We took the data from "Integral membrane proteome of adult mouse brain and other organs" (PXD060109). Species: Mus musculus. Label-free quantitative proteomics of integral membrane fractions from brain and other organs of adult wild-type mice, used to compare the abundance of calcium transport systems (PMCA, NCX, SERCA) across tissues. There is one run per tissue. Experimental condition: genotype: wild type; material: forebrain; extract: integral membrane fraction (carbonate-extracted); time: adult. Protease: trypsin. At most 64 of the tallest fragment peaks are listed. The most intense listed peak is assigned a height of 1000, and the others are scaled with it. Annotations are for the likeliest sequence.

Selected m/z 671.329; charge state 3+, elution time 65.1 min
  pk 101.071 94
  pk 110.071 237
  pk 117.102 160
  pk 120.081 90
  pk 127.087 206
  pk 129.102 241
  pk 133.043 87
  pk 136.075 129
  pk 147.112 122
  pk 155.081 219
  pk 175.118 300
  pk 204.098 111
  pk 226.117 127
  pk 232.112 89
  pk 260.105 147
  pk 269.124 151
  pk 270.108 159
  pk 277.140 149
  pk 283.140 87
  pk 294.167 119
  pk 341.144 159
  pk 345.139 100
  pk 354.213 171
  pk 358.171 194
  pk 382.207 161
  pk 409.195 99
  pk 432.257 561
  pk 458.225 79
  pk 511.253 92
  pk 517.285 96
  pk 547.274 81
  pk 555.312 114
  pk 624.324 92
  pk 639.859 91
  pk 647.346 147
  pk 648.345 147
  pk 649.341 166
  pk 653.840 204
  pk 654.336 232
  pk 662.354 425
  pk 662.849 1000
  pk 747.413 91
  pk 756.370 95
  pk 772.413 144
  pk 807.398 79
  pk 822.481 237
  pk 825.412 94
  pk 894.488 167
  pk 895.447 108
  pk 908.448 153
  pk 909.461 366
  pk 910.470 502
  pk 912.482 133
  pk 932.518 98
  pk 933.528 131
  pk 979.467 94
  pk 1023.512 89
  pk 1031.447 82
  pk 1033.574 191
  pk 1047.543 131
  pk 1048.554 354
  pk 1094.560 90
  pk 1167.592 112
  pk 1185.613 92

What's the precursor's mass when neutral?
That works out to 2010.965 Da: (m/z − 1.00728) × 3.

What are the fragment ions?
y2 +NA at 204.098; y4 +PG at 358.171; y9 at 912.482; b2 +GP at 155.081; b3 +A at 226.117; b4 +G at 283.140; b5 +V at 382.207; b6 +E at 511.253; b7 +L at 624.324; b9 +NS at 825.412; y4-NH3 at 341.144; y9-NH3 at 895.447; y10-NH3 at 1023.512; b9-H2O at 807.398; b10-CH4SO at 908.448; a2 at 127.087; a5 at 354.213; Imm-Q at 101.071

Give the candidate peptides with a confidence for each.
GPAGVELNSM[Oxidation]QPVKETPGNA [0.99]

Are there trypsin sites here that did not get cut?
Yes; the enzyme missed 1, after K14.